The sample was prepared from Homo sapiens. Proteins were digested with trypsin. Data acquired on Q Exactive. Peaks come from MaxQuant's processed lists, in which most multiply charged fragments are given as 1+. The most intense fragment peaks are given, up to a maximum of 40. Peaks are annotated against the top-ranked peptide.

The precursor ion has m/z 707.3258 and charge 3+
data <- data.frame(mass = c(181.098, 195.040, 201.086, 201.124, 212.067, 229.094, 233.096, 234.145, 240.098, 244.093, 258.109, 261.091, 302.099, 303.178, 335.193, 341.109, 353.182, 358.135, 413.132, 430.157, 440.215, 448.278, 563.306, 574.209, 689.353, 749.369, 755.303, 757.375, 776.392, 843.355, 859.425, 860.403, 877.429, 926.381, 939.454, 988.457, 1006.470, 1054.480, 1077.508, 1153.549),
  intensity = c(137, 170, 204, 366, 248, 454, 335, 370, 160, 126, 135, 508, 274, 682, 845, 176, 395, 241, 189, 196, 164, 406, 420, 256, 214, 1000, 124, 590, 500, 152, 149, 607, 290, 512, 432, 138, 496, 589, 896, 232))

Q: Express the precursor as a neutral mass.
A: Computed: 2118.956 Da. Method: (m/z − 1.00728) × 3.

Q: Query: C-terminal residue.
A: Lysine, written K.

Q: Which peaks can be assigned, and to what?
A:
201.086  internal-AE
201.124  internal-TV
212.067  b2-17
229.094  b2
234.145  y2
240.098  internal-EQ-18
244.093  internal-NE
258.109  internal-EQ
302.099  internal-GED
335.193  y3
341.109  b3-17
358.135  b3
430.157  internal-QGED
448.278  y4
563.306  y5
574.209  b5
749.369  y7
843.355  b8
859.425  y8-18
860.403  y8-17
877.429  y8
926.381  b9-18
988.457  y9-18
1006.470  y9
1077.508  y10

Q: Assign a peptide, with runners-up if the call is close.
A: NNEESPTATVAEQGEDITSK (confidence 99%)